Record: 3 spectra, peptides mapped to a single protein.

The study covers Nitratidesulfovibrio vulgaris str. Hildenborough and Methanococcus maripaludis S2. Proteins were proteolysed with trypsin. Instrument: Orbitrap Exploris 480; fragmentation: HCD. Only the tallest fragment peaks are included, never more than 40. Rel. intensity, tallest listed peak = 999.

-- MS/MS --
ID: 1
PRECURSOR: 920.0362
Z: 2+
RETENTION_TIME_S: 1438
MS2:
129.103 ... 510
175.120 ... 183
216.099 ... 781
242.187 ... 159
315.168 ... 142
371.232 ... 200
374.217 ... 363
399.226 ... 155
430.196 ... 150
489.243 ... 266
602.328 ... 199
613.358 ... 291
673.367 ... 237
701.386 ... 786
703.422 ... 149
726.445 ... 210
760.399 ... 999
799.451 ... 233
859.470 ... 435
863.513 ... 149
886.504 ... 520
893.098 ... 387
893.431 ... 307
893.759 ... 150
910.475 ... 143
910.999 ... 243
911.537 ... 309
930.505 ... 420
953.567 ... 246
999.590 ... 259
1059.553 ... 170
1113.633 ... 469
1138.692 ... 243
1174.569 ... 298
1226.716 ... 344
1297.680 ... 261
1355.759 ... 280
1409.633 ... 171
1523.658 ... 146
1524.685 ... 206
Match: IKELEINLGKPSLEQK
Conf.: confident
Fragment matches: y6 (701.386), y8 (886.504), y9 (999.590), y10 (1113.633), y11 (1226.716), y12 (1355.759), y14++ (799.451), b2 (242.187), b3 (371.232), b5 (613.358), b6 (726.445), b8 (953.567), b10 (1138.692), y1-H2O (129.103)

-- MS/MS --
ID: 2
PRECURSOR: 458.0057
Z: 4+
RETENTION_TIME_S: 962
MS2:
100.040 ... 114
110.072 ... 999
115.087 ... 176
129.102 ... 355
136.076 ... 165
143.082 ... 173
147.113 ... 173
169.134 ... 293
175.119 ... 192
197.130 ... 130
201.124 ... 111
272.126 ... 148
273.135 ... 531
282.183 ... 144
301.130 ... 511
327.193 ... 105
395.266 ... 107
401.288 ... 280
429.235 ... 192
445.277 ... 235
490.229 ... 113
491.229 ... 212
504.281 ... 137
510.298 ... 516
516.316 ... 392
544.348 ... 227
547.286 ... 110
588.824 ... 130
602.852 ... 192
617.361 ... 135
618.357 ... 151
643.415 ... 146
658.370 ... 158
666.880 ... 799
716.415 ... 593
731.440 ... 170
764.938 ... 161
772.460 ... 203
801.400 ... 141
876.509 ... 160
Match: HYPVQLRPQGHDIIR
Conf.: confident
Fragment matches: y1 (175.119), y3 (401.288), y4 (516.316), y5++ (327.193), y10++ (602.852), y11++ (666.880), y12++ (716.415), y13++ (764.938), y13+++ (510.298), b2 (301.130), b10++ (588.824), y11-NH3++ (658.370), a2 (273.135), int. PV-CO (169.134), int. PV (197.130), imm H (110.072), imm Y (136.076)

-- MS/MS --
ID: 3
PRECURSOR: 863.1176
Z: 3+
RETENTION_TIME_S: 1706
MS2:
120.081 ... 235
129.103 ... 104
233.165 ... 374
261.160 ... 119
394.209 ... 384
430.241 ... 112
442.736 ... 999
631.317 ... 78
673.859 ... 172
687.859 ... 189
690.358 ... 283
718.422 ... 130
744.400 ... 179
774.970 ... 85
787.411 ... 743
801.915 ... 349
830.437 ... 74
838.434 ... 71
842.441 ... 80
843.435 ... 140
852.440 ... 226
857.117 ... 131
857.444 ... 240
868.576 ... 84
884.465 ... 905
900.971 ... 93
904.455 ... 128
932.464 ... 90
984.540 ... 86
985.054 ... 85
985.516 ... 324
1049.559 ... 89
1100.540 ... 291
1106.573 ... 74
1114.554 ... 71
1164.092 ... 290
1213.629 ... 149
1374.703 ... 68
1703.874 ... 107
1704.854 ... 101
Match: FLDDEKRPPYIIDTPPPYPTGR
Conf.: confident
Fragment matches: y4 (430.241), y6 (690.358), y7 (787.411), y7++ (394.209), y8 (884.465), y8++ (442.736), y9 (985.516), y10 (1100.540), y11 (1213.629), y15++ (842.441), y17++ (984.540), y19++ (1106.573), y20++ (1164.092), b2 (261.160), b7 (904.455), b10++ (631.317), b11 (1374.703), b11++ (687.859), b12++ (744.400), b13++ (801.915), b14 (1703.874), b14++ (852.440), b15++ (900.971), b14-H2O++ (843.435), a2 (233.165), precursor-H2O+++ (857.117), precursor-NH3+++ (857.444), imm F (120.081)

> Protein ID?
Valine--tRNA ligase (valS, Q6LZP0, Methanococcus maripaludis).

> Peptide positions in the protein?
FLDDEKRPPYIIDTPPPYPTGR (27-48), HYPVQLRPQGHDIIR (479-493), IKELEINLGKPSLEQK (787-802).

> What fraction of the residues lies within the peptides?
53/886 residues (6%).